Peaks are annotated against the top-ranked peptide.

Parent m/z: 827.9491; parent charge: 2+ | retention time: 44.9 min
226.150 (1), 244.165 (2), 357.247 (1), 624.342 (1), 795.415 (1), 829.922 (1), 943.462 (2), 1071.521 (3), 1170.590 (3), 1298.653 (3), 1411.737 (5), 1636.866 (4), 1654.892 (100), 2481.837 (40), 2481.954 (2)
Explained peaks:
m/z 1654.892: precursor
m/z 1411.737: b12
m/z 1170.590: b10
m/z 1298.653: b11
m/z 1071.521: b9
m/z 943.462: b8
m/z 244.165: y2
m/z 357.247: y3
m/z 624.342: b5
Rank 1: RLPQESTMQVQLPK
Posterior probability: 90%
Next best: n/a
Modifications: none
Molecular formula: C71H123N21O22S
Calculated mass: 1653.8872 Da
Share of listed intensity explained: 71%
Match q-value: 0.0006
Precursor neutral mass: 1653.884 Da
Stretches of unproven order: R1-E5, S6-M8, P13-K14

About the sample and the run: Digestion was done with trypsin. Instrument = timsTOF Pro.